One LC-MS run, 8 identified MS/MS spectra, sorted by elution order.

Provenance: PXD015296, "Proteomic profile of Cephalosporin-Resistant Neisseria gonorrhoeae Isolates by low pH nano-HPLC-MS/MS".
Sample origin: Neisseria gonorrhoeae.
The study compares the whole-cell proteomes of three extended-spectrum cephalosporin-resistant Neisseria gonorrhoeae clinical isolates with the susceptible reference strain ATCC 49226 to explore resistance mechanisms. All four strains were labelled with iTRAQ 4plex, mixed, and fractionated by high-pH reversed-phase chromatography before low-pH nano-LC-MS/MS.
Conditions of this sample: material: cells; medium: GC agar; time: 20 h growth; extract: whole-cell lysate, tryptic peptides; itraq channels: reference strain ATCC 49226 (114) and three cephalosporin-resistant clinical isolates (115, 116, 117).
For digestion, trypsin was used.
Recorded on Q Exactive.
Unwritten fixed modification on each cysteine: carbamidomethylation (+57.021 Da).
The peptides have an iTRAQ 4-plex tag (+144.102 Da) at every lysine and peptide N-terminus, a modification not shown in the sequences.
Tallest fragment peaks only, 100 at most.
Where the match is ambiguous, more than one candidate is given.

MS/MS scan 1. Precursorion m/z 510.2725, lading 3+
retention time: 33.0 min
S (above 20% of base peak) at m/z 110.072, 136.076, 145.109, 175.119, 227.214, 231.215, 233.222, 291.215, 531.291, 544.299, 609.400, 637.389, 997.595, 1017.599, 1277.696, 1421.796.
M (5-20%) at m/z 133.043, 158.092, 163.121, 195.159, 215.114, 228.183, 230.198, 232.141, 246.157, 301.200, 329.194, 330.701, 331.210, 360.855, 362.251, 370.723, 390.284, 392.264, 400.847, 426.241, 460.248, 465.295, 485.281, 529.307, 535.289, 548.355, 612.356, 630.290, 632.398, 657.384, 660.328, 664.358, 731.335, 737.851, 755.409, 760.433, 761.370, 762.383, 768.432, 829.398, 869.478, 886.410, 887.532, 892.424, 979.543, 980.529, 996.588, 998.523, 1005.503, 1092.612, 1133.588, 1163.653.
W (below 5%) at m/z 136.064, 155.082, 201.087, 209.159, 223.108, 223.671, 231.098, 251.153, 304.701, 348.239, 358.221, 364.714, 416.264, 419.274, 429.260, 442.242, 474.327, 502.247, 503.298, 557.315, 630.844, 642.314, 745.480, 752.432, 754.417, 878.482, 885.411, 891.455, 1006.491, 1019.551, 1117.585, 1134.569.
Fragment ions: y1 +R 175.12, y2 +G 232.14, y3 +V 331.21, y4 +E 460.25, y5 +A 531.29, y6 +E 660.33, y7 +T 761.37, y8 +M 892.42, b1++ +K 209.16, b2 +G 474.33, b3 +Y 637.39, b4 +M 768.43, b5 +T 869.48, b6 +E 998.52, b7++ +A 535.29, y1-NH3 158.09, y2-NH3 215.11, y4-H2O 442.24, y6-H2O 642.31, b5-H2O++ 426.24, b6-H2O 980.53, a3 609.40, Imm-Y 136.08, cleaved tag 145.11
Match: KGYMTEAEVGR
Est. probability: 99%
Elemental formula: C60[13C]6H109N17[15N]2O20S; Mass error: -0.1 ppm; Cleavages seen: 10 of 10; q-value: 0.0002; Order not shown by the fragments: none

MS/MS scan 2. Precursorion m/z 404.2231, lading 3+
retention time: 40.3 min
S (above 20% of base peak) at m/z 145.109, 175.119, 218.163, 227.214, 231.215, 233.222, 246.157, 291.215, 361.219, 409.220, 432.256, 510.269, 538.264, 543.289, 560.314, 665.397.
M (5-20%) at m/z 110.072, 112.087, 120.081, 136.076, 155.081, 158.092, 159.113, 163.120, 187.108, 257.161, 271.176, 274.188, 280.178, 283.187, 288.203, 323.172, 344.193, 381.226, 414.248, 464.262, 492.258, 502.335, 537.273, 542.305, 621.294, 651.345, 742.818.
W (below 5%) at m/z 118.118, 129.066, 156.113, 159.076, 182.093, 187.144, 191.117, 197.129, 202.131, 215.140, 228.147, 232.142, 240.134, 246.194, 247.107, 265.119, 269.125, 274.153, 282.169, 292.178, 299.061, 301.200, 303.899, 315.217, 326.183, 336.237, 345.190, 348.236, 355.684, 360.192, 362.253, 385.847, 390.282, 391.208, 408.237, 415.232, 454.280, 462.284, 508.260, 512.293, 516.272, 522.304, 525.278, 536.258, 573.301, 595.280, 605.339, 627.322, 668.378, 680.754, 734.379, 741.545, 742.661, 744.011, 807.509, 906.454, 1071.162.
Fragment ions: y1 +R 175.12, y2 +V 274.19, y3 +S 361.22, y4 +A 432.26, y5 +Q 560.31, b1 +T 246.16, b2 +Y 409.22, b3 +E 538.26, b4 +I 651.35, y1-NH3 158.09, y2-NH3 257.16, y3-NH3 344.19, y4-H2O 414.25, y4-NH3 415.23, y5-H2O 542.31, y5-NH3 543.29, b2-H2O 391.21, a1 218.16, a2 381.23, a3 510.27, internal AS 159.08, internal SV-CO 159.11, internal SV 187.11, Imm-R-NH3 112.09, Imm-Y 136.08, cleaved tag 145.11
Match: TYEIQASVR
Est. probability: 99%
Elemental formula: C50[13C]3H87N14[15N]O17; Mass error: -0.1 ppm; Cleavages seen: 8 of 8; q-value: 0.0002; Species: Neisseria gonorrhoeae; Order not shown by the fragments: none

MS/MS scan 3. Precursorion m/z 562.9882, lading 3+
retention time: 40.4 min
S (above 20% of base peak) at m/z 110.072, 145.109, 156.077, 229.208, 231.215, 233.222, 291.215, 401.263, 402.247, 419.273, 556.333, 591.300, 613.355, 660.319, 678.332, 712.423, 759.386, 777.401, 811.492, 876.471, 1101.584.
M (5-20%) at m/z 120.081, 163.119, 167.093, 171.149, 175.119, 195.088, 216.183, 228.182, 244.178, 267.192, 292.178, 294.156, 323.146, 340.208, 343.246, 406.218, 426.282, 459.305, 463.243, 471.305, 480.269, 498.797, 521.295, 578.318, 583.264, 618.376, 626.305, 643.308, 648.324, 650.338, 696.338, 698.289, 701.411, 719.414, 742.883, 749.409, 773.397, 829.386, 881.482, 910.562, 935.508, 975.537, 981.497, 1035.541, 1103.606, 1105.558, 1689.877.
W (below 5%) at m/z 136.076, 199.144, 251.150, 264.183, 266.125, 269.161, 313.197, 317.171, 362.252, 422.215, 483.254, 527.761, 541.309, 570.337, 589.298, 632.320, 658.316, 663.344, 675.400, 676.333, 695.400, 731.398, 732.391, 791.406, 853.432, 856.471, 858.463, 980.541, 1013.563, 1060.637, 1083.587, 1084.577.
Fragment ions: y1 +K 291.22, y2 +Q 419.27, y3 +H 556.33, y4 +G 613.36, y5 +V 712.42, y6 +V 811.49, y7 +V 910.56, b1 +F 292.18, b2 +N 406.22, b3 +G 463.24, b4 +Q 591.30, b5 +S 678.33, b6 +V 777.40, b7 +V 876.47, b8 +V 975.54, y2-H2O 401.26, y2-NH3 402.25, y5-NH3 695.40, b5-H2O 660.32, b6-H2O 759.39, b7-H2O 858.46, a1 264.18, a5 650.34, a6 749.41, internal GH-CO 167.09, internal VV-CO 171.15, internal GH 195.09, internal VV 199.14, internal HQ 266.13, internal VGH 294.16, internal GHQ 323.15, internal VGHQ 422.22, Imm-H 110.07, Imm-F 120.08, cleaved tag 145.11
Match: FNGQSVVVVGHQK
Est. probability: 99%
Elemental formula: C70[13C]6H123N21[15N]2O20; Mass error: -1.7 ppm; Cleavages seen: 12 of 12; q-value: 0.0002; Species: Neisseria gonorrhoeae; Order not shown by the fragments: none

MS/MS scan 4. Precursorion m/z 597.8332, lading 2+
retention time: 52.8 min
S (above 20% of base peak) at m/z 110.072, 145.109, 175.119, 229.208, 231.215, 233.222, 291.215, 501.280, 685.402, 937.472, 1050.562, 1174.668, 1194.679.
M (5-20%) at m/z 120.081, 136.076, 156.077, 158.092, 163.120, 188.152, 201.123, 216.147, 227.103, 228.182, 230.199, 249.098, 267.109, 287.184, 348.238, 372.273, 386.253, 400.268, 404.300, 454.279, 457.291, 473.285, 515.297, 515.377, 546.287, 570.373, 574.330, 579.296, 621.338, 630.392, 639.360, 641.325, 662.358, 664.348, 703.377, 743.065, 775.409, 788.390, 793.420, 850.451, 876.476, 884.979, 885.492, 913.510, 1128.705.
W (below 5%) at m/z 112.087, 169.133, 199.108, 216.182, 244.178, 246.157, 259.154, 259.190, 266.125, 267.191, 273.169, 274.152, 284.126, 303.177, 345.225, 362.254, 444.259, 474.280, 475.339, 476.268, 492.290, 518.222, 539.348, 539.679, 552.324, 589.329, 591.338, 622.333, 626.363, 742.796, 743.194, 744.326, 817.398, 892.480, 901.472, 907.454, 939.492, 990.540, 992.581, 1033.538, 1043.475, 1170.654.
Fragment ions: y1 +R 175.12, y2 +Q 303.18, y4 +AV 473.29, y5 +T 574.33, y6 +E 703.38, y7 +F 850.45, y8 +S 937.47, b2 +LS 345.23, b3 +F 492.29, b4 +E 621.34, b6 +TA 793.42, b7 +V 892.48, y1-NH3 158.09, b3-H2O 474.28, b6-H2O 775.41, a1 230.20, p-NH3++ 589.33, Imm-R-NH3 112.09, Imm-F 120.08, cleaved tag 145.11
Match: LSFETAVQR
Est. probability: 90%
Elemental formula: C50[13C]3H87N14[15N]O16; Mass error: -0.6 ppm; Cleavages seen: 8 of 8; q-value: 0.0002; Species: Neisseria gonorrhoeae; Order not shown by the fragments: none

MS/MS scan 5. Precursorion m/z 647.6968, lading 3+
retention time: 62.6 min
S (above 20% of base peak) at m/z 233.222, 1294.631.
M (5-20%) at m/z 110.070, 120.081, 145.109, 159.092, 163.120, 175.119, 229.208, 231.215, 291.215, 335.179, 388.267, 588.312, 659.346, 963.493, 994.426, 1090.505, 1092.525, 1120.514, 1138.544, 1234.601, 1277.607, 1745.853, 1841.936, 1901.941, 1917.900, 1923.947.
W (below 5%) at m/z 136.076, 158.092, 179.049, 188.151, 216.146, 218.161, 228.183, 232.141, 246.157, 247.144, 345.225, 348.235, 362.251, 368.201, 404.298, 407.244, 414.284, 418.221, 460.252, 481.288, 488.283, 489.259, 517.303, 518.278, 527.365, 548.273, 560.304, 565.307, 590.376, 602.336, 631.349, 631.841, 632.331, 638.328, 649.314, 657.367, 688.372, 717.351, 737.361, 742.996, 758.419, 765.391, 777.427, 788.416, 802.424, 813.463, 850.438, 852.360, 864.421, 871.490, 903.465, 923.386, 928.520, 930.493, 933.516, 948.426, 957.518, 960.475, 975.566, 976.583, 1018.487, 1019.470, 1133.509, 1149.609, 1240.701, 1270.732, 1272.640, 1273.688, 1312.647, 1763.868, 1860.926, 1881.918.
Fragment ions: y1 +K 291.22, y2 +L 404.30, y3 +W 590.38, y6 +TNQ 933.52, b1 +T 246.16, b2 +V 345.23, b3 +D 460.25, b4 +Q 588.31, b5 +A 659.35, b6 +V 758.42, b7 +L 871.49, a1 218.16, a5 631.35, Imm-H 110.07, Imm-W 159.09, cleaved tag 145.11
Match: TVDQAVLHTNQWLK
Est. probability: 90%
Elemental formula: C82[13C]6H141N23[15N]2O24; Mass error: -1.9 ppm; Cleavages seen: 11 of 13; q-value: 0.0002; Order not shown by the fragments: T9-Q11

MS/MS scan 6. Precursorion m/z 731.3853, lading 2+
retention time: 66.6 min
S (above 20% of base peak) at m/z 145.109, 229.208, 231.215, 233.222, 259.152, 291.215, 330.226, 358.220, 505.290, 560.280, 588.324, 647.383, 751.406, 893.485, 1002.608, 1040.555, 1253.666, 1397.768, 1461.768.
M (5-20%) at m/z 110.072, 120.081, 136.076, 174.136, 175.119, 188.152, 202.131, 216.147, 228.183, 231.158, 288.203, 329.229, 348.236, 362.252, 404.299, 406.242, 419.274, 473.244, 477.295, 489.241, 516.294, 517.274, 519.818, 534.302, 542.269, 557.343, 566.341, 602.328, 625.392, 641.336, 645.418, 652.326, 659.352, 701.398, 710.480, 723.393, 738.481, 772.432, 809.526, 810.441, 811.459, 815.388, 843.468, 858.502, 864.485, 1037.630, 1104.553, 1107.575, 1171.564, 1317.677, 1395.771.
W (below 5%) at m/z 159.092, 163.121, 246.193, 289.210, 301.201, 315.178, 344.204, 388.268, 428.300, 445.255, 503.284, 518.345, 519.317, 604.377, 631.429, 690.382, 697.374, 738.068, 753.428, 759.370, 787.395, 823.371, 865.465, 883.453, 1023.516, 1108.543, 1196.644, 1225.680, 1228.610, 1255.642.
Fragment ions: y1 +K 291.22, y2 +D 406.24, y3 +Q 534.30, y4 +L 647.38, y5 +Y 810.44, y7 +FM[Oxidation] 1104.55, b1 +G 202.13, b2 +G 259.15, b3 +V 358.22, b4 +F 505.29, b5 +M[Oxidation] 652.33, b6 +Y 815.39, b9 +LQD 1171.56, y3-H2O 516.29, y3-NH3 517.27, y6-CH4SO 893.49, y7-CH4SO 1040.56, y9-CH4SO 1196.64, b5-CH4SO 588.32, a1 174.14, a2 231.16, a3 330.23, a4 477.30, a6 787.40, p 1461.77, Imm-F 120.08, Imm-Y 136.08, cleaved tag 145.11
Match: GGVFM[Oxidation]YLQDK
Est. probability: 99%
Elemental formula: C61[13C]6H104N14[15N]2O18S; Mass error: -1.1 ppm; Cleavages seen: 9 of 9; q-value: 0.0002; Species: Neisseria gonorrhoeae; Order not shown by the fragments: none

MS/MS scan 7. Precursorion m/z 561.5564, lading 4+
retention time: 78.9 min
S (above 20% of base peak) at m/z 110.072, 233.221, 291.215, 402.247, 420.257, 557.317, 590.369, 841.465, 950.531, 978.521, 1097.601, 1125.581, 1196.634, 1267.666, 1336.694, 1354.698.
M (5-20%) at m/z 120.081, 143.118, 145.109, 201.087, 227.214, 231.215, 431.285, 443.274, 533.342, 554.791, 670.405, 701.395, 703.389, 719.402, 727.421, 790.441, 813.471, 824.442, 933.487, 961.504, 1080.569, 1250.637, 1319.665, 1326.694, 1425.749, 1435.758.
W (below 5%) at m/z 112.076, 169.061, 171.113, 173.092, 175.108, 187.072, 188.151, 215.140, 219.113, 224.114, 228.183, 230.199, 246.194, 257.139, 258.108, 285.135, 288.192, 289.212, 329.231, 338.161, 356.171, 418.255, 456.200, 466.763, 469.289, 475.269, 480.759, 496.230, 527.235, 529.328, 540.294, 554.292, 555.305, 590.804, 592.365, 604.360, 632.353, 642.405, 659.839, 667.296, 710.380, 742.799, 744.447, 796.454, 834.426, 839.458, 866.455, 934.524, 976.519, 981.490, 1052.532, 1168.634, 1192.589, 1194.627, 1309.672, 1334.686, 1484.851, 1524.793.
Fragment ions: y1 +K 291.22, y2 +E 420.26, y3 +L 533.34, y4 +G 590.37, y5 +E 719.40, y6 +A 790.44, b2 +AL 329.23, b3 +N 443.27, b4 +N 557.32, b5 +L 670.41, b6 +G 727.42, b7 +N 841.47, b8 +H 978.52, b10 +FA 1196.63, b11 +A 1267.67, b12 +S 1354.70, b14 +VA 1524.79, y2-H2O 402.25, y5-H2O 701.40, b4-NH3 540.29, b7-NH3 824.44, b8-NH3 961.50, b8-H2O++ 480.76, b9-H2O++ 554.29, b9-NH3++ 554.79, b11-NH3 1250.64, b12-H2O 1336.69, b13-H2O 1435.76, a1 188.15, a5 642.41, a7 813.47, a8 950.53, a10 1168.63, internal LG-CO 143.12, internal EG-H2O 169.06, internal LG 171.11, internal AE-CO 173.09, internal EG 187.07, internal AE 201.09, internal FA 219.11, internal HF-CO 257.14, internal AEG 258.11, internal HF 285.14, internal HFA 356.17, internal GNHF 456.20, Imm-H 110.07, Imm-F 120.08, cleaved tag 145.11
Match: ALNNLGNHFAASVAEGLEK
Est. probability: 99%
Elemental formula: C93[13C]6H159N27[15N]2O30; Mass error: +0.7 ppm; Cleavages seen: 16 of 18; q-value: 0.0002; Species: Neisseria gonorrhoeae; Order not shown by the fragments: A1-L2, F9-A10

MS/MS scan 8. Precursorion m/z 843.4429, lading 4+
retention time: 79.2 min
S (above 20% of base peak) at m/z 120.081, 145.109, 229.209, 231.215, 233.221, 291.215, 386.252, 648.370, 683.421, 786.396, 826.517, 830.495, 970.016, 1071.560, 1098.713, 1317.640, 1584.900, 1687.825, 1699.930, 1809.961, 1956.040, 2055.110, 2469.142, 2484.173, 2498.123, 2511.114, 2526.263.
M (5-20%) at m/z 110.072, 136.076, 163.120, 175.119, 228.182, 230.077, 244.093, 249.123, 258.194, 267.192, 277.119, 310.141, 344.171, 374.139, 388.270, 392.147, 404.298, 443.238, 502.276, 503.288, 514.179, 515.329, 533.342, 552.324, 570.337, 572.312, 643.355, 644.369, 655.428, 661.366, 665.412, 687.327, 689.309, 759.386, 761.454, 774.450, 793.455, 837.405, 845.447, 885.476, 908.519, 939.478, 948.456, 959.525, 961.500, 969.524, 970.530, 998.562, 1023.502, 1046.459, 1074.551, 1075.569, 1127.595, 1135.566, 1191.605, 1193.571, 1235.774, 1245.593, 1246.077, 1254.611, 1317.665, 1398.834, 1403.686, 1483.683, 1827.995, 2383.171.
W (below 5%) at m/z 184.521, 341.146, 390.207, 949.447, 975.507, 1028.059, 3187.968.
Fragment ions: y1 +R 175.12, y4 +NLL 515.33, y7 +PTL 826.52, y8 +K 1098.71, y9 +H 1235.77, y10 +Y 1398.83, y12 +GE 1584.90, b1 +I 258.19, b2 +Q 386.25, b4 +PS 570.34, b5 +L 683.42, b6 +F 830.50, b7 +E 959.53, b8 +D 1074.55, b10 +NE 1317.64, y14-NH3 1809.96, y15-NH3++ 969.52, b4-H2O 552.32, b5-H2O 665.41, a5 655.43, internal FED 392.15, Imm-H 110.07, Imm-F 120.08, Imm-Y 136.08, cleaved tag 145.11
Match: IQPSLFEDNEVQQNGEYHKPTLNLLR
Est. probability: 99%
Elemental formula: C144[13C]6H236N40[15N]2O46; Mass error: -4.0 ppm; Cleavages seen: 15 of 25; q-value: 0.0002; Order not shown by the fragments: P3-S4, N9-E10, V11-N14, G15-E16, P20-L22, N23-L25